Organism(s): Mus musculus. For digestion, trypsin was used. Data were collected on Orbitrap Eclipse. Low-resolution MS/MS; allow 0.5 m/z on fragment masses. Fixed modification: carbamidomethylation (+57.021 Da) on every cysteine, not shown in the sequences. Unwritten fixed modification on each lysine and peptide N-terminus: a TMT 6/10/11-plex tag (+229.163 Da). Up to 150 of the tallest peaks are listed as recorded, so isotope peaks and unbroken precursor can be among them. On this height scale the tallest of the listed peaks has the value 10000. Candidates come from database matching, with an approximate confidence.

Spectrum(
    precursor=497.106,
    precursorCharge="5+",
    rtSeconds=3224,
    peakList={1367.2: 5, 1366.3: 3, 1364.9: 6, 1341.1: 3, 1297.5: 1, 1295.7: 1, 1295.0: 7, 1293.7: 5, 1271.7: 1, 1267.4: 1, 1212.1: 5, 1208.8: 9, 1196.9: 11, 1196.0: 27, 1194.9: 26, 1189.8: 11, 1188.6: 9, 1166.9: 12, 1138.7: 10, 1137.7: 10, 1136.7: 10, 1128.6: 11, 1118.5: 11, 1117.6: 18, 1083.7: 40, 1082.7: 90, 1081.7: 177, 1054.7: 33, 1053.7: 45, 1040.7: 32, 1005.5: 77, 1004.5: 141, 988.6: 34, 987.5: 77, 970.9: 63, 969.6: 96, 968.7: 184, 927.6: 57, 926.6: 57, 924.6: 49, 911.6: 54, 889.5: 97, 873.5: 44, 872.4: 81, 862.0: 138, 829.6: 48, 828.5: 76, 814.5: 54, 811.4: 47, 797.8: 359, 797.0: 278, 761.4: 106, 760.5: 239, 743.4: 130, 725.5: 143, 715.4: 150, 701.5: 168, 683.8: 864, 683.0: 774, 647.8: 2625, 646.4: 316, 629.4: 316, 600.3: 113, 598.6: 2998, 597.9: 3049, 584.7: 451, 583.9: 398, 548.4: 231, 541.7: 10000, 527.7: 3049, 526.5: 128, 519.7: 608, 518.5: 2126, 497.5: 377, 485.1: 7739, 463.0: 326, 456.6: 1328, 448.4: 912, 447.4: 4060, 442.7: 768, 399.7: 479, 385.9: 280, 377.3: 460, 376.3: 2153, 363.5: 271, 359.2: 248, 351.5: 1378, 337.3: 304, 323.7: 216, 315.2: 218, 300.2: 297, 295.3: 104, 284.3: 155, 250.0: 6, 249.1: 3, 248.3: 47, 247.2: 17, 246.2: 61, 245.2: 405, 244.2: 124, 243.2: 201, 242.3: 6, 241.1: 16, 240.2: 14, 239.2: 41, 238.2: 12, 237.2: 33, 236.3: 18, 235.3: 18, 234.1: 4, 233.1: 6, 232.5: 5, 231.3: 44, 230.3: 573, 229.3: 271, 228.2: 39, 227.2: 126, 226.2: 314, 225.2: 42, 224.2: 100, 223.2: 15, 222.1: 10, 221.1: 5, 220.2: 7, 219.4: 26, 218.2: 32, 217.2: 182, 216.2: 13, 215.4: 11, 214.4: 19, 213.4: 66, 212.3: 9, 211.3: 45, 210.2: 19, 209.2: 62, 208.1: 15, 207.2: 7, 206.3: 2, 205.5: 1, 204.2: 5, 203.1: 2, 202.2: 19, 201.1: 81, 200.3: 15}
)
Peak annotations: 376.3 = y1 +K, 447.4 = y2 +A, 518.5 = y3 +A, 646.4 = y4 +Q, 323.7 = y4++, 760.5 = y5 +N, 351.5 = b2++ +KN, 456.6 = b4++ +PL, 485.1 = b5++ +G, 541.7 = b6++ +L, 597.9 = b7++ +I, 647.8 = b8++ +V, 683.0 = b9++ +A, 797.0 = b11++ +LD, 359.2 = y1-NH3, 629.4 = y4-NH3, 377.3 = y1 isotope, 448.4 = y2 isotope, 761.4 = y5 isotope
Call: KNPLGLIVALDENQAAK
Confidence: 0.99
Theoretical neutral mass: 2480.4935 Da | Cleavages seen: 13 of 16 | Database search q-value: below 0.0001 | Observed mass: 2480.494 Da